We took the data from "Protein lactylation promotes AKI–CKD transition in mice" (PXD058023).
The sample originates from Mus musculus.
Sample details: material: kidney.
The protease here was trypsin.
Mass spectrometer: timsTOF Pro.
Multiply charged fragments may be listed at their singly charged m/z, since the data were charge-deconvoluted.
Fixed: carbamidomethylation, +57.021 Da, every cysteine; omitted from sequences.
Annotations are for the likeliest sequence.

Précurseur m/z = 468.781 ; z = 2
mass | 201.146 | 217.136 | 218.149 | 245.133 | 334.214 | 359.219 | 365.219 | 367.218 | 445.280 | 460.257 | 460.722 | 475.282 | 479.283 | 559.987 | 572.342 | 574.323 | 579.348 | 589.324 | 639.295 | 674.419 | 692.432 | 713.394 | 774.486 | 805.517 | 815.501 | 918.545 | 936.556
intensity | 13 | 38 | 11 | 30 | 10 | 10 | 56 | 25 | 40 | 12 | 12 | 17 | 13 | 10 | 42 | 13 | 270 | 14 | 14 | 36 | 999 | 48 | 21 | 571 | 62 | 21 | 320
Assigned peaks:
y2 218.149
y3 365.219
y4 579.348
y5 692.432
y6 805.517
b2 245.133
b4 572.342
a2 217.136
p 936.556
Assignment: MLLK(+86.04)FAK
Est. probability: 90%
Elemental formula: C45H77N9O10S; Calculated mass: 935.5514 Da; Bonds covered: 5 of 6; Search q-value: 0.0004; Protein's organism: Mus musculus; Observed mass: 935.547 Da; Stretches of unproven order: A6-K7